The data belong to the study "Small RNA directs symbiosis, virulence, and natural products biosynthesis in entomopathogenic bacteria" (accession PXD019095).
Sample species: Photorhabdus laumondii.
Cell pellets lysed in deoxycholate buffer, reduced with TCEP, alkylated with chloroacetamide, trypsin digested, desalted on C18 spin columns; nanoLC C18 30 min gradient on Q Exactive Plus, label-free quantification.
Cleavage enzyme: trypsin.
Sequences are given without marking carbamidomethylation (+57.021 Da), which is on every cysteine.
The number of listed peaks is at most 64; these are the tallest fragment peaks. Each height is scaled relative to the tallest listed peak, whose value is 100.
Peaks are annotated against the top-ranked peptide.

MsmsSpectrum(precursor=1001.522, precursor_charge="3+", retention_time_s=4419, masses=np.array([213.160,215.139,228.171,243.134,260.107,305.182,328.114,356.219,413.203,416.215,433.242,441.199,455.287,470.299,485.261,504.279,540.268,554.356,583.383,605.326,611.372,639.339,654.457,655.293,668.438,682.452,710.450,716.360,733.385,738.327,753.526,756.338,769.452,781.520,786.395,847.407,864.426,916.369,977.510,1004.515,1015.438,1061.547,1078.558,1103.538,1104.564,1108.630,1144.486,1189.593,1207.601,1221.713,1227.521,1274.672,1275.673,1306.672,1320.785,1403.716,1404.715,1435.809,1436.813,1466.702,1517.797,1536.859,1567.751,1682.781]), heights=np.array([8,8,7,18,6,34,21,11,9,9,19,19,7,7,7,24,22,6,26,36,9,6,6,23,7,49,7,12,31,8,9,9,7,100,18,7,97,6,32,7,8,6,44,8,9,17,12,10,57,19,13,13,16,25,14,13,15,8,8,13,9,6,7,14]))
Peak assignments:
* 305.182 = y3 +TGK
* 433.242 = y4 +Q
* 504.279 = y5 +A
* 605.326 = y6 +T
* 733.385 = y7 +Q
* 864.426 = y8 +M
* 977.510 = y9 +I
* 1078.558 = y10 +T
* 1207.601 = y11 +E
* 1306.672 = y12 +V
* 1466.702 = y13 +C
* 1567.751 = y14 +T
* 1682.781 = y15 +D
* 228.171 = b2 +VK
* 470.299 = b4 +IE
* 583.383 = b5 +I
* 682.452 = b6 +V
* 781.520 = b7 +V
* 1108.630 = b10 +PDD
* 1221.713 = b11 +I
* 1320.785 = b12 +V
* 1435.809 = b13 +D
* 1536.859 = b14 +T
* 416.215 = y4-NH3
* 716.360 = y7-NH3
* 847.407 = y8-NH3
* 1189.593 = y11-H2O
* 1004.515 = b18-H2O 2+
* 654.457 = a6
* 753.526 = a7
* 213.160 = int(IV)
* 215.139 = int(TI)
* 243.134 = int(IE)
* 260.107 = int(CV)
* 328.114 = int(PDD)
* 356.219 = int(IEI)
* 441.199 = int(PDDI)
* 455.287 = int(IEIV)
* 540.268 = int(PDDIV)
* 655.293 = int(PDDIVD)
* 1436.813 = b13 iso1
Interpretation: VKIEIVVPDDIVDTCVETIMQTAQTGK - 99%
Molecular formula: C129H220N32O45S2
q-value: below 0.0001
Source protein: Nitrogen regulatory protein P-II (glnB, A0A6L9JPJ3)
Residues: 59-85
Species: Photorhabdus laumondii
Observed mass: 3001.544 Da
Order not shown by the fragments: V1-K2, I3-E4, P8-D10, T25-K27